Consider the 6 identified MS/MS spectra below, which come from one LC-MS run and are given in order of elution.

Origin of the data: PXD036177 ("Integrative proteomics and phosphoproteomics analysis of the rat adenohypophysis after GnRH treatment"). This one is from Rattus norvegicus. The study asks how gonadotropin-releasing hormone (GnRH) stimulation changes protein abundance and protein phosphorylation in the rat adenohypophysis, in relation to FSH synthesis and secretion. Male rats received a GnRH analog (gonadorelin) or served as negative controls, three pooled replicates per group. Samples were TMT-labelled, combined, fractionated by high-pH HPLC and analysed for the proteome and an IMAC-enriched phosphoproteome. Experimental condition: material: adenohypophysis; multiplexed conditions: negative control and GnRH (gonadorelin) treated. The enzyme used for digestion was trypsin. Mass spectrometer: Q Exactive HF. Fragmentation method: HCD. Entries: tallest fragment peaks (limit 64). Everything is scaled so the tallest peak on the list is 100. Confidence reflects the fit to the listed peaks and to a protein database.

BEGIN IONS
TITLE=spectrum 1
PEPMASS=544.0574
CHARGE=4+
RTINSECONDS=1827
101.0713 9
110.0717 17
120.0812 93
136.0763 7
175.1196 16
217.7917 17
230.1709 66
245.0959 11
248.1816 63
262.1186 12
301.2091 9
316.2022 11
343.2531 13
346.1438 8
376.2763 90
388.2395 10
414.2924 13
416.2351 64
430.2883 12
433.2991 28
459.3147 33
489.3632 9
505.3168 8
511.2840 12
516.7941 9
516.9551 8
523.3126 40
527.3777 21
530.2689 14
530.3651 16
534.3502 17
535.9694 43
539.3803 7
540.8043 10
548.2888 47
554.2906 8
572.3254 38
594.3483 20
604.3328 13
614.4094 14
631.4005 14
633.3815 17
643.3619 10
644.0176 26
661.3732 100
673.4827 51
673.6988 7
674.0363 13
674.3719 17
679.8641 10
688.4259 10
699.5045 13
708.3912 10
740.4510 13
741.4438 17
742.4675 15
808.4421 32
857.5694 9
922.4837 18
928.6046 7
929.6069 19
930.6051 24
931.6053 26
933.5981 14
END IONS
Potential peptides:
1) [+229.1629]-LALSQNQQSSGAAGPTGK[+229.1629] [99%]
Calculated monoisotopic mass: 2172.1904 Da; Error: +4.6 ppm; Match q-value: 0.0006; Neutral mass: 2172.200 Da
Explained peaks:
376.2763	y1
433.2991	y2
534.3502	y3
631.4005	y4
316.2022	y4(2+)
688.4259	y5
343.2531	b1
414.2924	b2
527.3777	b3
614.4094	b4
742.4675	b5
741.4438	y6-18
101.0713	imm(Q)
230.1709	whole tag
Apparently also in the isolation window: [+229.1629]-SSGSLFNNAM[+15.9949]K[+229.1629] (3+, m/z 543.96): y2 523.3126, b4 548.2888, y3 594.3483, b5 661.3732, y4 708.3912, b6 808.4421, b7 922.4837

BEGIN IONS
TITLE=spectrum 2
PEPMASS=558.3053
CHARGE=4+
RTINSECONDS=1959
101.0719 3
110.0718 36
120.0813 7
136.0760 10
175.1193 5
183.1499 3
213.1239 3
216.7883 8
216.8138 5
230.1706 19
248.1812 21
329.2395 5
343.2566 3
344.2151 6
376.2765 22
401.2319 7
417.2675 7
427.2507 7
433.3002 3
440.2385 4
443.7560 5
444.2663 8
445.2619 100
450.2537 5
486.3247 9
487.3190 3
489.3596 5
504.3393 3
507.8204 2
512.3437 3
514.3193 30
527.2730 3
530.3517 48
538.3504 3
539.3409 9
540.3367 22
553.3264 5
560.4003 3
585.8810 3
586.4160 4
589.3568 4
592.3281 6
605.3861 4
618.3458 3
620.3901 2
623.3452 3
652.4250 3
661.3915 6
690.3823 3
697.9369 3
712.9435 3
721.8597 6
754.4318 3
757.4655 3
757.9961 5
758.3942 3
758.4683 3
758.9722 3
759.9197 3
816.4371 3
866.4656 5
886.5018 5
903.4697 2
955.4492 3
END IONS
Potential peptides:
1) [+229.1629]-VPYYNIHPMPVHLHQR [99%]
Calculated monoisotopic mass: 2229.1832 Da; Error: +4.0 ppm; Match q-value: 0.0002; Protein match: GDH/6PGL endoplasmic bifunctional protein (H6pd, A6IUC4); Neutral mass: 2229.192 Da
Explained peaks:
175.1193	y1
440.2385	y3
553.3264	y4
690.3823	y5
886.5018	y7
443.7560	y7(2+)
329.2395	b1
589.3568	b3
866.4656	b5
101.0719	imm(Q)
110.0718	imm(H)
136.0760	imm(Y)
230.1706	whole tag

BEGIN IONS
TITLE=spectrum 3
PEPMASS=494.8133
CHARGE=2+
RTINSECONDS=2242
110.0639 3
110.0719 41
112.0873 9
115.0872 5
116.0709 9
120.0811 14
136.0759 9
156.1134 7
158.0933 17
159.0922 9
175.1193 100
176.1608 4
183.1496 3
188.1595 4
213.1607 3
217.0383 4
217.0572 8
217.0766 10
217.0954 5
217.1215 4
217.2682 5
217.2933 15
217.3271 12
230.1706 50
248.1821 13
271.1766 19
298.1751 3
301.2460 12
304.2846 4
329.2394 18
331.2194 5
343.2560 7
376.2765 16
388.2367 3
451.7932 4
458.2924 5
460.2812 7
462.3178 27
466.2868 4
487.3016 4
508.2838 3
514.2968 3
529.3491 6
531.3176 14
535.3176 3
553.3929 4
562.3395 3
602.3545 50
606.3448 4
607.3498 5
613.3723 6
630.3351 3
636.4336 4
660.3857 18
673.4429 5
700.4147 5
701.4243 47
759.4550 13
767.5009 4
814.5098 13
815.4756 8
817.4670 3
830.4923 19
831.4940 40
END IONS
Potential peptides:
1) [+229.1629]-VMAAVLR [95%]
Calculated monoisotopic mass: 987.6102 Da; Error: +1.9 ppm; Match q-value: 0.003; Protein match: Chaperone Ric-8B (Ric8b, Q80ZG0); Neutral mass: 987.612 Da
Explained peaks:
175.1193	y1
529.3491	y5
660.3857	y6
329.2394	b1
460.2812	b2
531.3176	b3
602.3545	b4
701.4243	b5
814.5098	b6
158.0933	y1-17
271.1766	y2-17
301.2460	a1
213.1607	VL internal
112.0873	imm(R-17)
230.1706	whole tag

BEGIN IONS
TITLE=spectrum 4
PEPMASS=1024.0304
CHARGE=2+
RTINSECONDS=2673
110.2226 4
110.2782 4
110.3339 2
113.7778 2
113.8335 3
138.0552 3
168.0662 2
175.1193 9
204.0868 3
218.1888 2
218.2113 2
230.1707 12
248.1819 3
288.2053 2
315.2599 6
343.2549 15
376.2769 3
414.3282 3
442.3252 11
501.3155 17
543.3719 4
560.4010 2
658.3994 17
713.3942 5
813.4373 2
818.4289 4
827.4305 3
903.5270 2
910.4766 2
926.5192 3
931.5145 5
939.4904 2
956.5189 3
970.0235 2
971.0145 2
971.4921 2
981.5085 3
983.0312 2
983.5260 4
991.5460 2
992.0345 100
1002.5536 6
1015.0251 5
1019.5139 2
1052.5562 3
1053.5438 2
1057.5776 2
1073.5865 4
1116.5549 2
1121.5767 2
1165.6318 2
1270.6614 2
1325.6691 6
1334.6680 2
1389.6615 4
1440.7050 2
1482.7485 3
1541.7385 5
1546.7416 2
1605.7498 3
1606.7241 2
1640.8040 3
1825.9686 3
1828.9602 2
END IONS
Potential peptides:
1) [+229.1629]-LVTDC[+57.0215]IAAM[+15.9949]NPDNVLR [99%]
Calculated monoisotopic mass: 2046.0441 Da; Error: +1.1 ppm; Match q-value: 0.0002; Protein match: 3'(2'),5'-bisphosphate nucleotidase 1 (Bpnt1, Q9Z1N4); Neutral mass: 2046.046 Da
Explained peaks:
175.1193	y1
288.2053	y2
501.3155	y4
713.3942	y6
827.4305	y7
1116.5549	y10
1389.6615	y12
1605.7498	y14
343.2549	b1
442.3252	b2
543.3719	b3
658.3994	b4
818.4289	b5
931.5145	b6
1002.5536	b7
1073.5865	b8
1334.6680	b10
1546.7416	b12
910.4766	y8-64
981.5085	y9-64
1052.5562	y10-64
1165.6318	y11-64
1325.6691	y12-64
1541.7385	y14-64
1640.8040	y15-64
1270.6614	b10-64
1482.7485	b12-64
315.2599	a1
414.3282	a2
992.0345	parent-64(2+)
1015.0251	parent-18(2+)
230.1707	whole tag

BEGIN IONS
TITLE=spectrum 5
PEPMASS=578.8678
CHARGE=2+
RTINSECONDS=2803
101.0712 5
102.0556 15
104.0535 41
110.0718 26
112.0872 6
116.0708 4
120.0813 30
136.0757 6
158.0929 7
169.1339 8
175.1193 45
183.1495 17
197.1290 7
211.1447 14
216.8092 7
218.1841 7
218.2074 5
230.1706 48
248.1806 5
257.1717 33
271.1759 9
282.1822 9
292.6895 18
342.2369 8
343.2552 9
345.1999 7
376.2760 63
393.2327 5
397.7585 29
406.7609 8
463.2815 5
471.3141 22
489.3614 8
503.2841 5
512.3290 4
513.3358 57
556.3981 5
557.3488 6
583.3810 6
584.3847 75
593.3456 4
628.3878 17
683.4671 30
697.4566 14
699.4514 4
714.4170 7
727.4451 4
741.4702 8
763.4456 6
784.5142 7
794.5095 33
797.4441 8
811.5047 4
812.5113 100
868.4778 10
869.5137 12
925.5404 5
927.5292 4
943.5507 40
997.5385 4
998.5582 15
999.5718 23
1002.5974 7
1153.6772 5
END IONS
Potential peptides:
1) [+229.1629]-DLGLLQLR [90%]
Calculated monoisotopic mass: 1155.7178 Da; Error: +2.8 ppm; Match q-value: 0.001; Protein match: Tetratricopeptide repeat protein 39B (Ttc39b, D3ZC96); Neutral mass: 1155.721 Da
Explained peaks:
175.1193	y1
699.4514	y6
345.1999	b1
628.3878	b4
741.4702	b5
158.0929	y1-17
271.1759	y2-17
101.0712	imm(Q)
112.0872	imm(R-17)
230.1706	whole tag

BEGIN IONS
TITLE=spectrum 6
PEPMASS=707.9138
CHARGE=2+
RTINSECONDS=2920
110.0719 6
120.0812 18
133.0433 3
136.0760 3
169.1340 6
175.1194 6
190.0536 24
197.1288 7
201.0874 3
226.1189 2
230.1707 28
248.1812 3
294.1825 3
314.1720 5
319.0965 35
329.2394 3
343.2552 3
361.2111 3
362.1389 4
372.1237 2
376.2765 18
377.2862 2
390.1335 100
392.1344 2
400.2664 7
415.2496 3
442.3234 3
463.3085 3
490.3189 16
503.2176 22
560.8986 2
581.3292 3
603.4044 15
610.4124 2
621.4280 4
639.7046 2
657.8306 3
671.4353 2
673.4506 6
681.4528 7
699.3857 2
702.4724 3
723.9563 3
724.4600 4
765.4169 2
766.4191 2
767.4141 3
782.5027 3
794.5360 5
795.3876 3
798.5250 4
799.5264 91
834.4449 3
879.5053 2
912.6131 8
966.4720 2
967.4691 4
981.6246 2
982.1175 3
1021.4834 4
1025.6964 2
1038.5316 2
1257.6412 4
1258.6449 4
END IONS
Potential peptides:
1) [+42.0106]-M[+15.9949]EALIPVINK[+229.1629] [99%]
Calculated monoisotopic mass: 1413.8104 Da; Error: +1.8 ppm; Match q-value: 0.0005; Protein match: Dynamin-1-like protein (Dnm1l, O35303); Neutral mass: 1413.813 Da
Explained peaks:
376.2765	y1
490.3189	y2
603.4044	y3
702.4724	y4
799.5264	y5
400.2664	y5(2+)
912.6131	y6
1025.6964	y7
190.0536	b1
319.0965	b2
390.1335	b3
503.2176	b4
782.5027	y5-17
372.1237	b3-18
362.1389	a3
169.1340	PV-28 internal
197.1288	PV internal
201.0874	EA internal
314.1720	EAL internal
230.1707	whole tag